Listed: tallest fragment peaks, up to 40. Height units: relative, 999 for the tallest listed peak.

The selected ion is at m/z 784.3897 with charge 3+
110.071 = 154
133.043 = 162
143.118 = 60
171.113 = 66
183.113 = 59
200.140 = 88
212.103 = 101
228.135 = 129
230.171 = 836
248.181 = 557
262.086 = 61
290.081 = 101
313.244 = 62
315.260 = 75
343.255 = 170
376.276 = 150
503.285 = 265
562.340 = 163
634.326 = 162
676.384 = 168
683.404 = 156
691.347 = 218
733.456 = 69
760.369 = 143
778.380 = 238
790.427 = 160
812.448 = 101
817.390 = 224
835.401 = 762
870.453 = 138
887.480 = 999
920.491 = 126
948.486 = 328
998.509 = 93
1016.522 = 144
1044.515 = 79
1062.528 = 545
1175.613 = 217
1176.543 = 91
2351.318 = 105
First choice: (+229.16)-LC(+57.02)MGSGLNLC(+57.02)EPNNK(+229.16)EG
Estimated probability: 99%
Alternative assignments: none in contention
Modified residues: a TMT 6/10/11-plex tag on the N-terminus, carbamidomethylation on C2, carbamidomethylation on C10 and a TMT 6/10/11-plex tag on K15 | Molecular formula: C91[13C]8H165N25[15N]2O32S3 | Matched intensity: 86% | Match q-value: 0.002 | Protein's organism: Homo sapiens | Precursor neutral mass: 2350.147 Da | Specificity: one end was not made by the enzyme
Annotation:
C(cam) immonium	133.043
internal-GL-CO	143.118
internal-GL	171.113
internal-LN-CO	200.140
internal-PN	212.103
internal-LN	228.135
tag ion	230.171
internal-C(+57.02)E-CO	262.086
internal-C(+57.02)E	290.081
a1+	315.260
b1+	343.255
b2+	503.285
y3+	562.340
b3+	634.326
y4+	676.384
internal-PNNK(+229.16)	683.404
b4+	691.347
b5-H2O+	760.369
b5+	778.380
y5+	790.427
internal-PNNK(+229.16)E	812.448
b6-H2O+	817.390
b6+	835.401
y6-NH3+	870.453
y6+	887.480
a7+	920.491
b7+	948.486
y7-H2O+	998.509
y7+	1016.522
b8-H2O+	1044.515
b8+	1062.528
b9+	1175.613
y8+	1176.543

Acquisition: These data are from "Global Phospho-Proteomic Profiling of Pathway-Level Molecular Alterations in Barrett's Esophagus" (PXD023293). Material from Homo sapiens was analysed. Recorded for this sample: material: esophageal biopsy; multiplexed: Barrett's esophagus, paired adjacent normal and non-Barrett's control biopsies. Enzyme used for proteolysis: trypsin. For these measurements the instrument was Q Exactive HF-X. The peak lists were processed by MaxQuant, which moves fragments of known charge to their 1+ m/z.